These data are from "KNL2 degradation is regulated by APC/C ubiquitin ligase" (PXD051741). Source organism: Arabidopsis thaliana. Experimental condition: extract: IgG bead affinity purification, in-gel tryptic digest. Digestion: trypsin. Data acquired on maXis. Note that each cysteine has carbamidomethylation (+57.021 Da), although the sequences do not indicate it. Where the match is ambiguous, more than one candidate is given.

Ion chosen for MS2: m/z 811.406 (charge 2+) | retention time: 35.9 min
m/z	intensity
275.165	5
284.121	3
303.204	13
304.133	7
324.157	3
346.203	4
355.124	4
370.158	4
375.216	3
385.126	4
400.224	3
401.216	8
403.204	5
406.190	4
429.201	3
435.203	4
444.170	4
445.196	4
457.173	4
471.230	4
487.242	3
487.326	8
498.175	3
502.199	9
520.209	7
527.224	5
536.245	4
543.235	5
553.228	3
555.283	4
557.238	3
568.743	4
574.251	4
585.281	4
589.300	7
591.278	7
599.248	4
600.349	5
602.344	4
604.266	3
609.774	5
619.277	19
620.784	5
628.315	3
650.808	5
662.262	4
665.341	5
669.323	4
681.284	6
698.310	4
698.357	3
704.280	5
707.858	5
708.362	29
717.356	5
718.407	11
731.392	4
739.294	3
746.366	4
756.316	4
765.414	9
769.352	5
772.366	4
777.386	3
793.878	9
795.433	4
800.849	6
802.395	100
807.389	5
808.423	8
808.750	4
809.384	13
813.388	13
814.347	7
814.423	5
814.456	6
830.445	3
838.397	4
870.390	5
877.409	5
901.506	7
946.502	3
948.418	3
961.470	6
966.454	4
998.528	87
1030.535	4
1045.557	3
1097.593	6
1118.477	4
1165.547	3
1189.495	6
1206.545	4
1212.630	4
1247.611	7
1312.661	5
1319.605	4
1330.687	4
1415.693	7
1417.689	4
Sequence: QYGDKEGIEDAIVGK
Reliability: 99%
Modifications: none
Elemental formula: C70H112N18O26
Monoisotopic mass: 1620.7995 Da
Share of listed intensity explained: 25%
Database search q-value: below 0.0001
Stretches of unproven order: Q1-Y2, G3-K5, G7-I8, V13-K15
Annotation: y3 at 303.204; y5 at 487.326; y6 at 602.344; y7 at 731.392; y9 at 901.506; y10 at 1030.535; y13 at 1330.687; b11 at 1206.545; b12 at 1319.605; y13-H2O at 1312.661; b5-H2O at 574.251; b6-NH3 at 704.280; b10-NH3 at 1118.477; b11-NH3 at 1189.495; parent-H2O++ at 802.395; internal EGIE at 429.201